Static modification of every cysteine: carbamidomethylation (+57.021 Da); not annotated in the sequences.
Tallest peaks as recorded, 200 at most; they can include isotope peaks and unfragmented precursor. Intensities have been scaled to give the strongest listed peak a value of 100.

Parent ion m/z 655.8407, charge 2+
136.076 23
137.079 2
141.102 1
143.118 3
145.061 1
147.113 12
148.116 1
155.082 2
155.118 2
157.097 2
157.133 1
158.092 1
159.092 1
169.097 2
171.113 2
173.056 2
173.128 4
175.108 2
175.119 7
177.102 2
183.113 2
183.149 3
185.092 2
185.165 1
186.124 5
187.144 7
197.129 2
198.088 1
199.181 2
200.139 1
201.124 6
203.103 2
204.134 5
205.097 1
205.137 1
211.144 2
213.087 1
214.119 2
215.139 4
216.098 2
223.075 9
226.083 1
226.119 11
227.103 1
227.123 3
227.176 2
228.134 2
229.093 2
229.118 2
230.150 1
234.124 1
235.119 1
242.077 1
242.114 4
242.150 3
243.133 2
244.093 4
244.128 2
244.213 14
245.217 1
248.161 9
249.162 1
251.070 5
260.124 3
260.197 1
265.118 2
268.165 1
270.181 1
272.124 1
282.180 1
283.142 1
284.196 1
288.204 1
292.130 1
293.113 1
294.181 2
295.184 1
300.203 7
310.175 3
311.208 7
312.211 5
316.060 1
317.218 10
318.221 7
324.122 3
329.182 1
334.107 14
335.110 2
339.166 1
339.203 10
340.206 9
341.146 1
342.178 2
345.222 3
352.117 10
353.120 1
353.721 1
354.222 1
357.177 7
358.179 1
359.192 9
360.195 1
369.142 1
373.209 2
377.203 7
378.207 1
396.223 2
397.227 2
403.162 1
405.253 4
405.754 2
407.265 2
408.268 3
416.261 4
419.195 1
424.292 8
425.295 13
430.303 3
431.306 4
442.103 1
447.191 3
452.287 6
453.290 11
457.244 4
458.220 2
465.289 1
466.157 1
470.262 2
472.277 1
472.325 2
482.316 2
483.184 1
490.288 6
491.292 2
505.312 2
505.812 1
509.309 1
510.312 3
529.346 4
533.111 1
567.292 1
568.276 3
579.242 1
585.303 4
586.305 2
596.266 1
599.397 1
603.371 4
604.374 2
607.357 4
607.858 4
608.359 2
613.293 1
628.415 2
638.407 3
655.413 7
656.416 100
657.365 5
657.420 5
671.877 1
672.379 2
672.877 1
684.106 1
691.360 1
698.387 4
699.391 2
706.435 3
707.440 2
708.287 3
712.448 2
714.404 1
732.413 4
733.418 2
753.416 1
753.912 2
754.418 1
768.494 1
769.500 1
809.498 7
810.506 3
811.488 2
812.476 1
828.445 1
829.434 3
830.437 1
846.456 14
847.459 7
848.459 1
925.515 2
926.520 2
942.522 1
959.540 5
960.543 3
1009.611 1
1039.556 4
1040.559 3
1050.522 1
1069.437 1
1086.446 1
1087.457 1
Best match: N[Deamidated]GVNNLIQFYK 0.90
Modifications: deamidation on N1; Elemental formula: C60H91N15O18; Theoretical neutral mass: 1309.6667 Da; Share of listed intensity explained: 12%; Backbone bonds with an ion: 8 of 10; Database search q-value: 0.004; Protein match: WW domain-containing protein (EHI_069220, C4LWL0); Protein's organism: Entamoeba histolytica; Neutral mass: 1309.667 Da
Peak labels: y1 +K = 147.113 | y2 +Y = 310.175 | y3 +F = 457.244 | y4 +Q = 585.303 | y5 +I = 698.387 | y7 +NL = 925.515 | y8 +N = 1039.556 | b2 +N[Deamidated]G = 173.056 | b3 +V = 272.124 | b6 +NNL = 613.293 | y4-H2O = 567.292 | y4-NH3 = 568.276 | b4-NH3 = 369.142 | b5-NH3 = 483.184 | b6-NH3 = 596.266 | a2 = 145.061 | a3 = 244.128 | imm. Y = 136.076 | imm. Y isotope = 137.079 | y1 isotope = 148.116 | y4 isotope = 586.305 | y5 isotope = 699.391 | y7 isotope = 926.520 | y8 isotope = 1040.559

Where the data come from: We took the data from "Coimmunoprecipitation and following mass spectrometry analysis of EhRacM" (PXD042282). The sample was taken from Entamoeba histolytica HM-1:IMSS. DSP crosslinking, anti-HA agarose immunoprecipitation, HA-peptide elution; SP3 cleanup, reduction/alkylation, on-bead trypsin digestion; nanoLC C18 reverse-phase, Orbitrap Fusion Lumos DDA with HCD; Mascot/Scaffold search. Sample conditions: strain: HM-1:IMSS; material: trophozoites; genotype: empty vector (pEhEx-HA mock); treatment: DSP crosslinking; medium: BIS medium; extract: anti-HA co-immunoprecipitation eluate. The proteins had been digested by trypsin. For these measurements the instrument was Orbitrap Fusion Lumos.